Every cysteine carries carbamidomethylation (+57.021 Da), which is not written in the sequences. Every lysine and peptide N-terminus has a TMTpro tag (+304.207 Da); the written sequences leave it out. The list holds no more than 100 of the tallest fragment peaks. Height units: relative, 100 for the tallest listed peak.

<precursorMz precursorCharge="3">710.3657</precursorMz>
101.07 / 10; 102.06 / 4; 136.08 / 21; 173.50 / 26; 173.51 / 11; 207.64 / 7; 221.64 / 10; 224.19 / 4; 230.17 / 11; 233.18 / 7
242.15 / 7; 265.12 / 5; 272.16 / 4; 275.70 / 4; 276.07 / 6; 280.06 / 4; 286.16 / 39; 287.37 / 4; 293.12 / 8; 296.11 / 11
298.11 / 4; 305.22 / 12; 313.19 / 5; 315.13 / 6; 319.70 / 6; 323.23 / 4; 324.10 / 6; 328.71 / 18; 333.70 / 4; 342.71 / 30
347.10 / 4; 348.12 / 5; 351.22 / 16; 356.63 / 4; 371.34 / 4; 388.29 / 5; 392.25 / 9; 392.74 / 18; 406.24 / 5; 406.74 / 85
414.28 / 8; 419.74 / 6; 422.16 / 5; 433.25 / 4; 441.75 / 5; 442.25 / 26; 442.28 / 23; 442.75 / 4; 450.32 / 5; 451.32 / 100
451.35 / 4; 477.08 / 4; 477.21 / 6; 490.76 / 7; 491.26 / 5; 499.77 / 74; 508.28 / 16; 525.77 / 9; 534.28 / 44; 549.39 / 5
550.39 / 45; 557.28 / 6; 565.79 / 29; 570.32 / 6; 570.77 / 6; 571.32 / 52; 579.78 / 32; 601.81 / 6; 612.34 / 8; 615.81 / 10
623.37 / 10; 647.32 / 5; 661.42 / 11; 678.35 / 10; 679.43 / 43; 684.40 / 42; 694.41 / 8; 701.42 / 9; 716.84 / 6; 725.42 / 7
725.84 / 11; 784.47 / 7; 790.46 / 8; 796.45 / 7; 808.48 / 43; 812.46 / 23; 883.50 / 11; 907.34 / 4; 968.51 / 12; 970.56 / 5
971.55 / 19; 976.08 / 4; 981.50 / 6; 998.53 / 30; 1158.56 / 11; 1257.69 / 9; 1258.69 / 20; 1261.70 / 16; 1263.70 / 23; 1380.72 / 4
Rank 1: HELQAN(+0.98)CYEEVK
Estimated confidence: 99%
Modified residues: deamidation on N6 | Calculated mass: 2128.0756 Da | Precursor mass error: -0.2 ppm | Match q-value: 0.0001 | Protein's organism: Mus musculus
Fragment assignments: Imm-Q at 101.07 | Imm-E at 102.06 | Imm-Y at 136.08 | b1²⁺ at 221.64 | int LQ at 242.15 | int YE-CO at 265.12 | y2²⁺ at 275.70 | int N(+0.98)C at 276.07 | b2²⁺ at 286.16 | int YE at 293.12 | int CY-CO at 296.11 | whole tag at 305.22 | int LQA at 313.19 | int QAN(+0.98) at 315.13 | int CY at 324.10 | b3-H2O²⁺ at 333.70 | b3²⁺ at 342.71 | int AN(+0.98)C at 347.10 | b4²⁺ at 406.74 | a1 at 414.28 | int YEE at 422.16 | b5-H2O²⁺ at 433.25 | b5²⁺ at 442.25 | b1 at 442.28 | y1 at 451.32 | b6-H2O²⁺ at 490.76 | b6-NH3²⁺ at 491.26 | b6²⁺ at 499.77 | y2 at 550.39 | b7-H2O²⁺ at 570.77 | b2 at 571.32 | b7²⁺ at 579.78 | y3-H2O at 661.42 | y3 at 679.43 | b3 at 684.40 | b9-H2O²⁺ at 716.84 | b9²⁺ at 725.84 | a4 at 784.47 | y4-H2O at 790.46 | y4 at 808.48 | b4 at 812.46 | b5 at 883.50 | y5 at 971.55 | b6-NH3 at 981.50 | b6 at 998.53 | b7 at 1158.56

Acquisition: Species sampled: Mus musculus. Proteins were subjected to digestion with trypsin. Mass spectrometer Orbitrap Fusion, fragmentation HCD.